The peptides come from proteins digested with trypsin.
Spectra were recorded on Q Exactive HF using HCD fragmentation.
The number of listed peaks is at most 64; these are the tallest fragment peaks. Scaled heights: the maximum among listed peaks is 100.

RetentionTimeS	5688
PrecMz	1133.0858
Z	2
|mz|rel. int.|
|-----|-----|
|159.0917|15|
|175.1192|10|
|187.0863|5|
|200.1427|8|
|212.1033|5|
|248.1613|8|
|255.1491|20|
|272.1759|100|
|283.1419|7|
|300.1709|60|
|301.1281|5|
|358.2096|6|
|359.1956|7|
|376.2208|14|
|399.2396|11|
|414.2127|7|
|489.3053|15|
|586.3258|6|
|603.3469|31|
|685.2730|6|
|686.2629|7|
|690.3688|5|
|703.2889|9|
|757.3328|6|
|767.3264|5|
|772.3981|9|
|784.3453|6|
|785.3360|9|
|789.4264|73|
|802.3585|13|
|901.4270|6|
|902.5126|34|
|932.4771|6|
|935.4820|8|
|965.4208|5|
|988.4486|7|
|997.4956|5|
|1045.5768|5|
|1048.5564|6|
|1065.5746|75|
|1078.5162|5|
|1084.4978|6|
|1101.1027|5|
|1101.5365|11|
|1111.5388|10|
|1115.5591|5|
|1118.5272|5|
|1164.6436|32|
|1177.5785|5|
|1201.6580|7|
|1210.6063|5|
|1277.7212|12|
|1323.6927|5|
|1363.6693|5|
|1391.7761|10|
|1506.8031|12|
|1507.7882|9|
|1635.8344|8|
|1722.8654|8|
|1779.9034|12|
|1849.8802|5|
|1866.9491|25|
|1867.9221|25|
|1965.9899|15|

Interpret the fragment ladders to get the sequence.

For the precursor at m/z 1133.0858 in charge state 2+, the neutral mass is 2264.157 Da.

y series, C-terminal end first, starting from the mass of water plus a proton (19.018):
y2 248.1613: +229.1435 = a gap, perhaps K + T
y3 376.2208: +128.0595 = Q
y4 489.3053: +113.0845 = L/I
y5 603.3469: +114.0416 = N
y6 789.4264: +186.0795 = W
y7 902.5126: +113.0862 = L/I
y8 1065.5746: +163.0620 = Y
y9 1164.6436: +99.0690 = V
y10 1277.7212: +113.0776 = L/I
y11 1391.7761: +114.0549 = N
y12 1506.8031: +115.0270 = D
y13 1635.8344: +129.0313 = E
y14 1722.8654: +87.0310 = S
y15 1779.9034: +57.0380 = G
y16 1866.9491: +87.0457 = S
From the last y ion up to MH+: 398.22 = a gap of unknown composition

b series, read from the N-terminus, beginning at a proton (1.007):
b2 300.1709: +299.1636 = a gap, perhaps L/I + W
b3 399.2396: +99.0687 = V
b ion 988.4486: +589.2090 = a gap of unknown composition
b ion 1101.5365: +113.0879 = L/I
b ion 1363.6693: +262.1328 = a gap, perhaps V + Y

Sequence with mass gaps: [299.1636]VSGSEDNLVYLWNLQ[229.1435]. Each L may be isoleucine.

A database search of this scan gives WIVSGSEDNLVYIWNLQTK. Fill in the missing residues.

WI weighs 299.163, for the gap of 299.1636.
TK weighs 229.143, for the gap of 229.1435.
Peptide mass: 2264.148 Da (calculated).

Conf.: high, 99%
Annotated peaks:
- 248.1613: y2
- 376.2208: y3
- 489.3053: y4
- 603.3469: y5
- 789.4264: y6
- 902.5126: y7
- 1065.5746: y8
- 1164.6436: y9
- 1277.7212: y10
- 1391.7761: y11
- 1506.8031: y12
- 1635.8344: y13
- 1722.8654: y14
- 1779.9034: y15
- 1866.9491: y16
- 1965.9899: y17
- 300.1709: b2
- 399.2396: b3
- 988.4486: b9
- 1101.5365: b10
- 1363.6693: b12
- 358.2096: y3-H2O
- 359.1956: y3-NH3
- 586.3258: y5-NH3
- 772.3981: y6-NH3
- 1048.5564: y8-NH3
- 1849.8802: y16-NH3
- 1084.4978: b10-NH3
- 272.1759: a2
- 301.1281: internal WN
- 414.2127: internal IWN
- 159.0917: imm. W